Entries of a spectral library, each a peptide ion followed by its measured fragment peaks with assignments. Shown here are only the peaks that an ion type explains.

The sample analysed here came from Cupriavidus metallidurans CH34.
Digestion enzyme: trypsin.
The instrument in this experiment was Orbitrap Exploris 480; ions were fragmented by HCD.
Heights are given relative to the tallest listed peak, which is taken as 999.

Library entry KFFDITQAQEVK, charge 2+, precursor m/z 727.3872
246.181=738 "y2"
574.317=631 "y5"
651.345=358 "b5"
803.427=999 "y7"
916.505=365 "y8"
1178.609=857 "y10"
1289.634=335 "b11-H2O"
1325.659=465 "y11"
1326.666=671 "y11 M+1"
Match confidence: 0.99

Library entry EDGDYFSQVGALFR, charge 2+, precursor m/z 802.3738
175.119=431 "y1"
227.066=218 "b2-H2O"
242.149=102 "internal GAL"
284.089=102 "b3-H2O"
288.084=126 "internal DGD"
322.187=110 "y2"
356.195=110 "internal QVGA"
399.115=451 "b4-H2O"
417.124=125 "b4"
562.181=123 "b5-H2O"
563.329=540 "y5"
662.398=382 "y6"
790.456=262 "y7"
877.489=999 "y8"
1024.557=762 "y9"
1187.623=230 "y10"
Match confidence: 0.99